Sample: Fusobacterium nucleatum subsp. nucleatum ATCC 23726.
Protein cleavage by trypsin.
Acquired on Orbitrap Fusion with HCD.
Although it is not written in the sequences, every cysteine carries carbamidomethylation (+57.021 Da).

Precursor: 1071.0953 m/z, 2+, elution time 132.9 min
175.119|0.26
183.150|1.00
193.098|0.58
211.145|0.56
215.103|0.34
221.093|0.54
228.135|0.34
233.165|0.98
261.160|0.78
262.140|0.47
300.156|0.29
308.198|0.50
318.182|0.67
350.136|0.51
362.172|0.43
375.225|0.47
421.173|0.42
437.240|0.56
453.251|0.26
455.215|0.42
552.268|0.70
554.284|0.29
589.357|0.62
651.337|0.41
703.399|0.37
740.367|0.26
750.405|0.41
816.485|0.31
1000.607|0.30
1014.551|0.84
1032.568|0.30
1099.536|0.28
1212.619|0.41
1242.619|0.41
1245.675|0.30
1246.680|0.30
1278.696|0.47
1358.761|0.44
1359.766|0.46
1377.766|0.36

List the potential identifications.
LPPLEDVVYDALINSELIK (confidence 99%)

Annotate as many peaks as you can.
589.357 = y(5)+; 703.399 = y(6)+; 816.485 = y(7)+; 1000.607 = y(9)+; 1278.696 = y(11)+; 1377.766 = y(12)+; 1014.551 = y(18)++; 211.145 = b(2)+; 308.198 = b(3)+; 1212.619 = b(11)+; 1359.766 = y(12)-H2O+; 183.150 = a(2)+; 300.156 = int DAL; 350.136 = int YDA; 437.240 = int PPLE; 455.215 = int PLED; 552.268 = int PPLED; 554.284 = int PLEDV; 651.337 = int PPLEDV

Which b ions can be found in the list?
b2, b3 and b11.